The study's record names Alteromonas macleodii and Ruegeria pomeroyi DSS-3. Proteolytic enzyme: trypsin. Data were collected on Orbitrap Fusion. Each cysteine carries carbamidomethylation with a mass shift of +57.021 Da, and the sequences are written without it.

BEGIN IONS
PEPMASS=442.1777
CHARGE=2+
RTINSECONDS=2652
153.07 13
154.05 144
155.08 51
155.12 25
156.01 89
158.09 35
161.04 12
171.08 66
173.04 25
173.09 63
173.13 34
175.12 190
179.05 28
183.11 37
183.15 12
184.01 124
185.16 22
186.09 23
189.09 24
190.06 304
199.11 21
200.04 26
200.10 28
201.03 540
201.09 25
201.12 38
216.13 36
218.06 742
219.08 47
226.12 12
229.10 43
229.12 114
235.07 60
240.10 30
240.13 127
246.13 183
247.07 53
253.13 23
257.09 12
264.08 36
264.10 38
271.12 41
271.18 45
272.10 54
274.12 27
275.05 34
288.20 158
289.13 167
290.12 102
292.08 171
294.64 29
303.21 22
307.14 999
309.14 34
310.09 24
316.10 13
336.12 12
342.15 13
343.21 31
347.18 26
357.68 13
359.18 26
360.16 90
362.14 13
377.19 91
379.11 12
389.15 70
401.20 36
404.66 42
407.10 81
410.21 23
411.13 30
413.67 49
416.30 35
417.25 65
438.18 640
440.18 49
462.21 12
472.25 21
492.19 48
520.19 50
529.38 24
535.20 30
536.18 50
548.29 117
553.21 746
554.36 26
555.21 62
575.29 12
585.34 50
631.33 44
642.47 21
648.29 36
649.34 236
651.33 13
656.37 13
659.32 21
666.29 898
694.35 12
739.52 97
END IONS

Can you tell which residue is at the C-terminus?
K = lysine.

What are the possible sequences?
GCLDMCK
P(correct): 0.99

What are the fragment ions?
307.14 = y2 +CK, 438.18 = y3 +M, 553.21 = y4 +D, 666.29 = y5 +L, 413.67 = y6^2 +C, 218.06 = b2 +GC, 289.13 = y2-H2O, 290.12 = y2-NH3, 535.20 = y4-H2O, 536.18 = y4-NH3, 648.29 = y5-H2O, 404.66 = y6-H2O^2, 190.06 = a2, 201.12 = internal LD-CO, 219.08 = internal DM-CO, 229.12 = internal LD, 246.13 = internal CL-CO, 247.07 = internal DM, 264.08 = internal MC-CO, 274.12 = internal CL, 292.08 = internal MC, 360.16 = internal LDM, 389.15 = internal CLD, 407.10 = internal DMC, 520.19 = internal CLDM
Apparently also in the isolation window: AGAVLEPAR/2 at m/z 442.25, with 175.12 = y1, 200.10 = b3, 343.21 = y3, 472.25 = y4, 585.34 = y5